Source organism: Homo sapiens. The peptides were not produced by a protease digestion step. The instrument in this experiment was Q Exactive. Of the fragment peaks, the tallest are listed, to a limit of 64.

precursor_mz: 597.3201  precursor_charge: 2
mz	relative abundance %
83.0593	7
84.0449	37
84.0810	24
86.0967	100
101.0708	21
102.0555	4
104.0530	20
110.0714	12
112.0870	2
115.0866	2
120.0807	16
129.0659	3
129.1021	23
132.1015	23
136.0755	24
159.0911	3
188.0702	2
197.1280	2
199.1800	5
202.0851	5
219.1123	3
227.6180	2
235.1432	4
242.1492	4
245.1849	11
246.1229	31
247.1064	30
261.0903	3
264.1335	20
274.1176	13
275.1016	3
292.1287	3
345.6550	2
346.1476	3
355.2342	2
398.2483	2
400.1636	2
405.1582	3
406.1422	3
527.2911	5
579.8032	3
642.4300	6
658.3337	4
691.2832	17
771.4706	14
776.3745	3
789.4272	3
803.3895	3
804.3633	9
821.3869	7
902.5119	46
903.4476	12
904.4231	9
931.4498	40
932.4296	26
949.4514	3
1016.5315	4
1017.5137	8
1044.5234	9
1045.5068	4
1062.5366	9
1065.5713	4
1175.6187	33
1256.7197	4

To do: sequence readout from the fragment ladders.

The precursor's neutral mass is 1192.626 Da, given m/z 597.3201 and charge 2+.

y series | from C-terminus | start H2O + H+ (19.018):
y1 132.1015: +113.0837 = L/I
y2 245.1849: +113.0834 = L/I
y ion 642.4300: +397.2451 = residues not identified by this step
y ion 771.4706: +129.0406 = E
y ion 902.5119: +131.0413 = M
y ion 1065.5713: +163.0594 = Y
The last y ion falls 128.06 short of MH+, which corresponds to Q

The b ladder begins at 1.007 (a proton) and is read from the N-terminus:
b2 292.1287: +291.1214 = perhaps Q + Y (order unknown)
b ion 821.3869: +529.2582 = residues not identified by this step
b ion 949.4514: +128.0645 = Q
b ion 1062.5366: +113.0852 = L/I
The gap from the last b ion to the whole peptide (MH+, less water) is 113.09, which corresponds to L/I

b 821.3869 plus y 642.4300 differs from the neutral mass plus two protons by 269.18 = perhaps L/I + R (order unknown)

Result: QYME{269.18}QLL, incomplete where a mass is shown. Each L may be isoleucine.

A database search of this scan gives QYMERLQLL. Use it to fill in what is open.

269.18 Da is RL, whose residues add up to 269.185.
Total: 1192.627 Da calculated, 1192.626 Da from the precursor.

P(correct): 99%
Peak assignments: Imm-E-18 at 84.0449 | Imm-L/I at 86.0967 | a1 at 101.0708 | Imm-E at 102.0555 | Imm-M at 104.0530 | Imm-R-17 at 112.0870 | y1 at 132.1015 | Imm-Y at 136.0755 | internal-LQ at 242.1492 | y2 at 245.1849 | internal-ME at 261.0903 | a2 at 264.1335 | b2-18 at 274.1176 | b2-17 at 275.1016 | b2 at 292.1287 | b5-18^2 at 345.6550 | b5-17^2 at 346.1476 | y3-18 at 355.2342 | internal-RLQ at 398.2483 | b3-18 at 405.1582 | b3-17 at 406.1422 | internal-ERLQ at 527.2911 | y5 at 642.4300 | b5-17 at 691.2832 | y6 at 771.4706 | b6-18 at 803.3895 | b6-17 at 804.3633 | b6 at 821.3869 | y7 at 902.5119 | b7-18 at 931.4498 | b7-17 at 932.4296 | b7 at 949.4514 | b8-18 at 1044.5234 | b8-17 at 1045.5068 | b8 at 1062.5366 | y8 at 1065.5713